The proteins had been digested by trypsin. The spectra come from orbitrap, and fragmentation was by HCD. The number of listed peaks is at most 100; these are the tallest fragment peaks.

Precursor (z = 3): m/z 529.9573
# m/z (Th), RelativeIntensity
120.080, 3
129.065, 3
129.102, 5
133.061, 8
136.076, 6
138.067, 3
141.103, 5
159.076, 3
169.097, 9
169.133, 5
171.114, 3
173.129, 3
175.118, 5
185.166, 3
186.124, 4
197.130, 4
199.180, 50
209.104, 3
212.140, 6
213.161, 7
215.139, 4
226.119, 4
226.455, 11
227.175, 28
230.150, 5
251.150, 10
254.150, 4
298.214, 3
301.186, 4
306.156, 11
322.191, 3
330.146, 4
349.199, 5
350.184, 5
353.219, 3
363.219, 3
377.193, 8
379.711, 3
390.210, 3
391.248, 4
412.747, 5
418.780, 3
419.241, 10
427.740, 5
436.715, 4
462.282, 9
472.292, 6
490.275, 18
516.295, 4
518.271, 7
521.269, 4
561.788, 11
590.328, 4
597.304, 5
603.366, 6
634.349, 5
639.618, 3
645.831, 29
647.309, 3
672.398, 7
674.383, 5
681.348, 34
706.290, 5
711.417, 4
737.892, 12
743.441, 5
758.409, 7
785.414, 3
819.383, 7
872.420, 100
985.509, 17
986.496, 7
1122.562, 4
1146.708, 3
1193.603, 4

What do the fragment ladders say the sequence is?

Since the precursor at m/z 529.9573 has charge 3+, its neutral mass is 1586.850 Da.

y series, read from the C-terminus, beginning at water plus a proton (19.018):
y1 175.118: +156.100 = R
y3 390.210: +215.092 = a gap that fits N + T, or Q + S (order open)
y4 518.271: +128.061 = Q
y5 647.309: +129.038 = E
y7 872.420: +225.111 = a gap that fits P + Q (order open)
y8 985.509: +113.089 = L/I
y9 1122.562: +137.053 = H
y10 1193.603: +71.041 = A
Delta mass, final y ion to intact peptide (MH+): 394.25 = residues not identified by this step

b series from the N-terminal end, starting value H+ (1.007):
b2 227.175: +226.168 = a gap consistent with L/I + L/I
b3 298.214: +71.039 = A
b 603.366: +305.152 = residues not identified by this step

Between the cleavages of b 298.214 and y 1193.603, by the precursor mass: 97.05 = P

Combined: <gap 226.168>APAHL<gap 225.111>EQ<gap 215.092>R. These steps give only the mass of each gap. Each L may be isoleucine.

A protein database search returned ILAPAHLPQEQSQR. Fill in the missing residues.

IL accounts for the 226.168 gap (calc. 226.168).
PQ accounts for the 225.111 gap (calc. 225.111).
SQ accounts for the 215.092 gap (calc. 215.091).
Its calculated mass is 1586.853 Da, and the precursor gives 1586.850.

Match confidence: 0.99
Identified fragments:
175.118 y1
390.210 y3
518.271 y4
647.309 y5
872.420 y7
436.715 y7++
985.509 y8
1122.562 y9
561.788 y9++
1193.603 y10
597.304 y10++
645.831 y11++
681.348 y12++
737.892 y13++
227.175 b2
298.214 b3
603.366 b6
462.282 b9-H2O++
634.349 b12-H2O++
199.180 a2
141.103 int AP-CO
169.097 int AP
209.104 int AH
226.119 int PQ
251.150 int HL
306.156 int PAH
353.219 int LAPA
377.193 int APAH
419.241 int PAHL
516.295 int PAHLP